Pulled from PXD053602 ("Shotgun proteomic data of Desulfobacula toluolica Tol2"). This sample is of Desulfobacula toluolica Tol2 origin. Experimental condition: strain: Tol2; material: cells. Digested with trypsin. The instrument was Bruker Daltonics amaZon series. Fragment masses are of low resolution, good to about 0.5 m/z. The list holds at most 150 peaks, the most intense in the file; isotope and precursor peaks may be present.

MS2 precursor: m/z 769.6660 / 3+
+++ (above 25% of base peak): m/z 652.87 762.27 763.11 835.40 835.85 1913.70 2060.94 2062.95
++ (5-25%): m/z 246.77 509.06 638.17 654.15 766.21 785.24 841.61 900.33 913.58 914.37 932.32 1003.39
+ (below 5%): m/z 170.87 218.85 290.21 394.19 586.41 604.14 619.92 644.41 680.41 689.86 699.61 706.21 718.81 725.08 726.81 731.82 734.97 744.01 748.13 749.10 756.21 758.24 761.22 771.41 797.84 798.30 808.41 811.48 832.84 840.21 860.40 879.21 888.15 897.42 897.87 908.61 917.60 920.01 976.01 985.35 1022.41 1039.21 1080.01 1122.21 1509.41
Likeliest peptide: DMFDEFFAPFFNQRPENR
Chance of being right: 0.99
Runners-up: none in contention
Mods: none
Elemental formula: C106H143N27O30S
Calculated monoisotopic mass: 2306.0215 Da
Mass error: -19.6 ppm
Explained intensity: 59%
Source protein: Probable periplasmic serine endoprotease DegP-like (degP, K0NJQ0)
Protein positions: 77-94
Protein's organism: Desulfobacula toluolica
Peak labels: b3 = 394.19, b4 = 509.06, y9++ = 604.14, b5 = 638.17, y10++ = 652.87, y5-NH3 = 654.15, y12++ = 762.27, b6 = 785.24, y13++ = 835.40, y14++ = 900.33, y7 = 913.58, b7-H2O = 914.37, b7 = 932.32, b8-H2O = 985.35, b8 = 1003.39, y15 = 1913.70, y16 = 2060.94